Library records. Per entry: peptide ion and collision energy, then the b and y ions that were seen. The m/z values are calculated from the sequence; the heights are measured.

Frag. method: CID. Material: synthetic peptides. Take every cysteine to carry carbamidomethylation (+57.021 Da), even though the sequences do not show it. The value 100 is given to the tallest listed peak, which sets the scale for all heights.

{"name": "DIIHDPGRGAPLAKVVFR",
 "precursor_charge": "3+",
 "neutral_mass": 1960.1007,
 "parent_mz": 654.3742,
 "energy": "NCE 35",
 "data": {"229.118": [2.0, "b2"], "465.300": [4.0, "y8(2+)"], "479.261": [3.0, "b4"], "516.765": [4.0, "b10(2+)"], "520.324": [3.0, "y4"], "565.291": [1.0, "b11(2+)"], "594.288": [17.0, "b5"], "621.833": [3.0, "b12(2+)"], "635.891": [1.0, "y12(2+)"], "648.419": [2.0, "y5"], "684.417": [100.0, "y13(2+)"], "719.456": [4.0, "y6"], "721.399": [2.0, "b14(2+)"], "741.931": [12.0, "y14(2+)"], "810.460": [23.0, "y15(2+)"], "867.002": [10.0, "y16(2+)"], "929.593": [4.0, "y8"], "1032.522": [2.0, "b10"]}}

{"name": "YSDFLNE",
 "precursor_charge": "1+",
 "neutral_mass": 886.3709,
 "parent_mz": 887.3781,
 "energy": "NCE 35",
 "data": {"262.103": [2.0, "y2"], "366.130": [14.0, "b3"], "375.187": [12.0, "y3"], "513.198": [17.0, "b4"], "522.256": [9.0, "y4"], "626.282": [100.0, "b5"], "637.283": [6.0, "y5"], "724.315": [3.0, "y6"], "740.325": [64.0, "b6"]}}

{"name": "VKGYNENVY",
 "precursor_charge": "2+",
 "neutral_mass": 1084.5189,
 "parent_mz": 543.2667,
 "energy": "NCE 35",
 "data": {"182.081": [37.0, "y1"], "228.171": [5.0, "b2"], "281.150": [6.0, "y2"], "395.193": [4.0, "y3"], "403.196": [4.0, "b7(2+)"], "448.255": [6.0, "b4"], "452.730": [34.0, "b8(2+)"], "524.235": [3.0, "y4"], "562.298": [4.0, "b5"], "638.278": [4.0, "y5"], "691.341": [7.0, "b6"], "805.384": [16.0, "b7"], "858.363": [9.0, "y7"], "904.452": [100.0, "b8"]}}

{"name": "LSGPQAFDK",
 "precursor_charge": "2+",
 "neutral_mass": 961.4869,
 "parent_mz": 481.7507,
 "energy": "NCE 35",
 "data": {"147.113": [2.0, "y1"], "201.123": [21.0, "b2"], "240.626": [5.0, "y4(2+)"], "262.140": [7.0, "y2"], "353.182": [6.0, "y6(2+)"], "381.693": [56.0, "y7(2+)"], "409.208": [9.0, "y3"], "425.209": [19.0, "y8(2+)"], "554.293": [3.0, "b6"], "608.304": [3.0, "y5"], "701.362": [4.0, "b7"], "705.357": [15.0, "y6"], "762.378": [100.0, "y7"], "816.389": [6.0, "b8"], "849.410": [33.0, "y8"]}}

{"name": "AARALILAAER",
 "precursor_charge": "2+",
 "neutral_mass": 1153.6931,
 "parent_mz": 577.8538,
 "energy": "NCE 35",
 "data": {"175.119": [22.4, "y1"], "242.156": [3.4, "b5(2+)"], "299.183": [20.7, "b3"], "304.162": [3.4, "y2"], "336.706": [12.1, "y6(2+)"], "355.240": [6.9, "b7(2+)"], "370.220": [5.2, "b4"], "375.199": [12.1, "y3"], "390.758": [13.8, "b8(2+)"], "393.248": [5.2, "y7(2+)"], "426.277": [3.4, "b9(2+)"], "428.766": [8.6, "y8(2+)"], "446.236": [32.8, "y4"], "483.304": [8.6, "b5"], "490.798": [15.5, "b10(2+)"], "506.817": [37.9, "y9(2+)"], "542.335": [39.6, "y10(2+)"], "559.320": [100.0, "y5"], "596.388": [12.1, "b6"], "672.404": [36.2, "y6"], "709.472": [24.1, "b7"], "780.509": [29.3, "b8"], "785.488": [25.9, "y7"], "851.546": [24.1, "b9"], "856.525": [55.2, "y8"], "980.589": [75.9, "b10"], "1012.626": [1.7, "y9"]}}

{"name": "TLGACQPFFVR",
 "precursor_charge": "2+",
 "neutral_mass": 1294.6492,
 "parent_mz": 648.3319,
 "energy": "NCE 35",
 "data": {"215.139": [10.0, "b2"], "272.160": [10.0, "b3"], "274.187": [11.0, "y2"], "343.198": [10.0, "b4"], "421.256": [15.0, "y3"], "477.237": [22.0, "y7(2+)"], "503.228": [6.0, "b5"], "512.755": [3.0, "y8(2+)"], "541.266": [57.0, "y9(2+)"], "568.324": [5.0, "y4"], "597.808": [6.0, "y10(2+)"], "631.287": [21.0, "b6"], "665.377": [100.0, "y5"], "728.340": [1.0, "b7"], "793.436": [39.0, "y6"], "875.408": [6.0, "b8"], "953.466": [49.0, "y7"], "1022.476": [7.0, "b9"], "1024.503": [10.0, "y8"], "1081.525": [73.0, "y9"], "1121.545": [10.0, "b10"]}}

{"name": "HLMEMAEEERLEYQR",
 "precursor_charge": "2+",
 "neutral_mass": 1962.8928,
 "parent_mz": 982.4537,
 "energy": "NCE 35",
 "data": {"303.178": [5.2, "y2"], "382.191": [3.9, "b3"], "466.241": [72.7, "y3"], "497.259": [5.2, "y7(2+)"], "511.233": [27.3, "b4"], "561.781": [3.9, "y8(2+)"], "595.283": [15.6, "y4"], "626.302": [3.9, "y9(2+)"], "642.274": [18.2, "b5"], "685.316": [10.4, "b11(2+)"], "708.367": [54.5, "y5"], "713.311": [27.3, "b6"], "727.341": [57.1, "y11(2+)"], "749.837": [13.0, "b12(2+)"], "791.862": [6.5, "y12(2+)"], "831.369": [6.5, "b13(2+)"], "842.354": [46.8, "b7"], "857.382": [50.6, "y13(2+)"], "864.469": [52.0, "y6"], "895.398": [18.2, "b14(2+)"], "913.924": [20.8, "y14(2+)"], "971.396": [40.3, "b8"], "993.511": [20.8, "y7"], "1100.439": [55.9, "b9"], "1122.554": [42.8, "y8"], "1251.596": [6.5, "y9"], "1256.540": [24.7, "b10"], "1322.634": [14.3, "y10"], "1369.624": [11.7, "b11"], "1453.674": [14.3, "y11"], "1498.667": [100.0, "b12"], "1582.717": [2.6, "y12"], "1661.730": [15.6, "b13"], "1713.757": [2.6, "y13"], "1789.788": [35.1, "b14"]}}

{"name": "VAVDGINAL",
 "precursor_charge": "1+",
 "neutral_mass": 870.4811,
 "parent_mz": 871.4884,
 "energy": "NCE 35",
 "data": {"317.182": [3.0, "y3"], "385.208": [4.0, "b4"], "430.266": [3.0, "y4"], "442.230": [4.0, "b5"], "487.287": [3.0, "y5"], "555.314": [25.0, "b6"], "602.314": [63.0, "y6"], "669.357": [31.0, "b7"], "701.383": [100.0, "y7"], "740.394": [90.0, "b8"], "772.420": [4.0, "y8"]}}